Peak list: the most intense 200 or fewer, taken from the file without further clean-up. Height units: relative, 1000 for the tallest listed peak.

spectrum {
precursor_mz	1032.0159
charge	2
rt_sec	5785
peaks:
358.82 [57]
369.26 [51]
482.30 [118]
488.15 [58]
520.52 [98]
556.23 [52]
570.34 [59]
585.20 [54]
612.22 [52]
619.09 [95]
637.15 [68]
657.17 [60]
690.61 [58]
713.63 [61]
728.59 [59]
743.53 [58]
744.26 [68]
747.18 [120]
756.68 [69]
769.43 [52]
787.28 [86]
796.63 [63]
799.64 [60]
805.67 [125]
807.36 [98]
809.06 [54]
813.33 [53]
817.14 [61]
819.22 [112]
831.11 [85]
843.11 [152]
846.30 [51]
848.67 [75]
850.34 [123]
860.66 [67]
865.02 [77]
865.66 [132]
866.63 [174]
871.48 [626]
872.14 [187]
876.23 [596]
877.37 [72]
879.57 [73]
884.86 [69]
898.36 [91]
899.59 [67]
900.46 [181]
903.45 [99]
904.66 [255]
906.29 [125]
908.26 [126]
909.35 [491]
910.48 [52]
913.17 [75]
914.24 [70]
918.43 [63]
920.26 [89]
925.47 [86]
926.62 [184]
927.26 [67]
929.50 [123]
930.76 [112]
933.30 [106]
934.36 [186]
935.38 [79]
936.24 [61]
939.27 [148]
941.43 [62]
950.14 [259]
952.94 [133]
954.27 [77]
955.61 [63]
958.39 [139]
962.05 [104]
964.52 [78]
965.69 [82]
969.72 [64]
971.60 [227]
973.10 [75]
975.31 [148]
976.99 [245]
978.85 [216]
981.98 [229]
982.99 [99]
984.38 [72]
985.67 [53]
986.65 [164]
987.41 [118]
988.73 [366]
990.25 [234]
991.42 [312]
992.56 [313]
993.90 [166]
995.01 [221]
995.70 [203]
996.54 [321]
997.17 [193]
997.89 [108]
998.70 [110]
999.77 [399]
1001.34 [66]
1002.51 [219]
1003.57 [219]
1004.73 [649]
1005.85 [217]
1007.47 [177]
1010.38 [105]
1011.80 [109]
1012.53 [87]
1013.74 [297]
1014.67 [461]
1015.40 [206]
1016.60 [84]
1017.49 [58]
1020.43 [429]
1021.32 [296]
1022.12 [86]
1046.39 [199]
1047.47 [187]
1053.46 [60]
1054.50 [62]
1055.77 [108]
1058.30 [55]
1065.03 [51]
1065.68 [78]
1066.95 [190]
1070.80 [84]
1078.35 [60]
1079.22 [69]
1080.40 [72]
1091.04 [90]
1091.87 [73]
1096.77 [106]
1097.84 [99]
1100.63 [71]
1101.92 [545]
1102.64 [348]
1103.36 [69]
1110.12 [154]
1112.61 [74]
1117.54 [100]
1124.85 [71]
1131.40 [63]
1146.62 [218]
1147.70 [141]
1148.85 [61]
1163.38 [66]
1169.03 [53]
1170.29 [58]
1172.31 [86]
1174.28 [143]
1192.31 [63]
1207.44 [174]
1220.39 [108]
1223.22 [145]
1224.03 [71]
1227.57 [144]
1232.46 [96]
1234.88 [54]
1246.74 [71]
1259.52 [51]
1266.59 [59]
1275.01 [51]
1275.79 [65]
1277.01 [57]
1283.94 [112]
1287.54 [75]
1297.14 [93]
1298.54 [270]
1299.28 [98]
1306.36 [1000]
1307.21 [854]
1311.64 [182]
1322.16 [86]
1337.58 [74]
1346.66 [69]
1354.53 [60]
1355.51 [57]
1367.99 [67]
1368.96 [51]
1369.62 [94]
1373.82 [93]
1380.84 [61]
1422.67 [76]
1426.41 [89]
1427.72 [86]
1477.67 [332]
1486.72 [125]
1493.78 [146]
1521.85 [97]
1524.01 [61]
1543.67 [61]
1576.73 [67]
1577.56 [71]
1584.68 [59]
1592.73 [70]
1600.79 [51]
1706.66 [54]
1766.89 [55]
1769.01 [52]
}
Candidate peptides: {"GYDQLLNLVLDEAVESER": "90%"}
Mods: none
Monoisotopic mass: 2062.0219 Da
Explained intensity: 6%
Bond coverage: 5 of 17
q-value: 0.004
Order taken from the database: G1-L5, L6-L8, V9-L10, E12-V14, E15-R18
Marked peaks:
b7-NH3+ 787.28
y7+ 819.22
b8-NH3+ 900.46
y8+ 934.36
y8+ isotope 935.38
b10-NH3+ 1112.61
y10+ 1146.62
y10+ isotope 1147.70
b11-NH3+ 1227.57
y12+ or b12+ 1373.82
b13-NH3+ 1427.72
y13+ 1486.72
b14+ 1543.67

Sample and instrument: The digesting enzyme was trypsin. Fragmentation used: CID. Fragment tolerance: 0.5 m/z.